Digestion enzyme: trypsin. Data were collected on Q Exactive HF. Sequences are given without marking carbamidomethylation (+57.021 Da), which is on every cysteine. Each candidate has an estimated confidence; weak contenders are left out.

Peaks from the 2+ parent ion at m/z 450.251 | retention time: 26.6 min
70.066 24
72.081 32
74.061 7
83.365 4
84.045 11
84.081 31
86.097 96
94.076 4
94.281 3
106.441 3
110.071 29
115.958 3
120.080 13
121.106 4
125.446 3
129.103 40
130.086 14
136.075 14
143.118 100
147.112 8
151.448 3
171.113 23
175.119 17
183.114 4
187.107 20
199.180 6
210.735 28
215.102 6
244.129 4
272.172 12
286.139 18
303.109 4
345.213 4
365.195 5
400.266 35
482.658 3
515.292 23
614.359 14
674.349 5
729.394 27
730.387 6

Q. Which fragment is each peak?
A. a2 143.118, immonium L/I 86.097, y3 400.266, immonium V 72.081, immonium K-NH3 84.081, y6 729.394, immonium P 70.066, y4 515.292, b2 171.113, internal DV-CO 187.107, b3 286.139, y1 175.119, y5 614.359, y2 272.172, internal DV 215.102, y6++ 365.195, internal DK 244.129

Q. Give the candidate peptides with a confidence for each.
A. GLDVDKPR
Posterior probability: 0.99
Not ruled out: nothing close